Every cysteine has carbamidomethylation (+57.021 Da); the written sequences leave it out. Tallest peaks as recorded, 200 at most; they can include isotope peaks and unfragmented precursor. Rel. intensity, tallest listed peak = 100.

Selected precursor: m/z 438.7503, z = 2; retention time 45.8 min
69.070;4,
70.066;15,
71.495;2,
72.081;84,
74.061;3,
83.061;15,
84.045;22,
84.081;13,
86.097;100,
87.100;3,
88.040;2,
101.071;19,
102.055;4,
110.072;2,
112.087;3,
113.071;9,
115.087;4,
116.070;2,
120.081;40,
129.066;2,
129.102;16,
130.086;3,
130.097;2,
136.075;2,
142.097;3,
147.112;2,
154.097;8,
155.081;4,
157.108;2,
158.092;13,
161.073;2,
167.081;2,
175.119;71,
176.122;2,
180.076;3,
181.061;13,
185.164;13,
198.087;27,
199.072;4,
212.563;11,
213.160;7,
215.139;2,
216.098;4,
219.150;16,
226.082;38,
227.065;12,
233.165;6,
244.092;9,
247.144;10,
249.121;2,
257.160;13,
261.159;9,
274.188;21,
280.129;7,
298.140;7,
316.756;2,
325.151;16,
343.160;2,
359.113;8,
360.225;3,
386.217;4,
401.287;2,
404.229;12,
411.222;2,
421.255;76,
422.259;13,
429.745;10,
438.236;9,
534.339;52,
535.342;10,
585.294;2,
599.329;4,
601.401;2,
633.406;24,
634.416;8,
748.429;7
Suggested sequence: QDVIFVR - more likely than not, 65%; or QDIVFVR - less likely, 5%; or another sequence or form - less likely, 30%
The order of two neighbouring residues is in doubt.
Measured neutral mass: 875.486 Da
Fragment matches, assuming the first: 86.097 -> imm(L/I), 72.081 -> imm(V), 421.255 -> y(3), 175.119 -> y(1), 534.339 -> y(4), 120.081 -> imm(F), 226.082 -> b(2)-H2O, 633.406 -> y(5), 84.045 -> imm(Q-NH3), 274.188 -> y(2), 101.071 -> a(1), 325.151 -> b(3)-H2O, 219.150 -> int(FV-CO), 185.164 -> int(VI-CO), 257.160 -> y(2)-NH3, 158.092 -> y(1)-NH3, 422.259 -> y(3) isotope, 404.229 -> y(3)-NH3, 227.065 -> b(2)-NH3, 535.342 -> y(4) isotope, 429.745 -> parent-H2O^2+, 247.144 -> int(FV), 261.159 -> int(IF), 244.092 -> b(2), 748.429 -> y(6), 213.160 -> int(VI), 233.165 -> int(IF-CO), 216.098 -> a(2), 360.225 -> int(VIF), 112.087 -> imm(R-NH3), 87.100 -> imm(L/I) isotope, 176.122 -> y(1) isotope, 343.160 -> b(3), 585.294 -> b(5)-H2O, 157.108 -> y(1)-H2O, 88.040 -> imm(D)

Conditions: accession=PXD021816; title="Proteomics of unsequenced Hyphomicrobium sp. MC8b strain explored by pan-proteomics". Origin (species): Hyphomicrobium sp. MC8b. Proteolytic enzyme: trypsin. Measured on Q Exactive HF.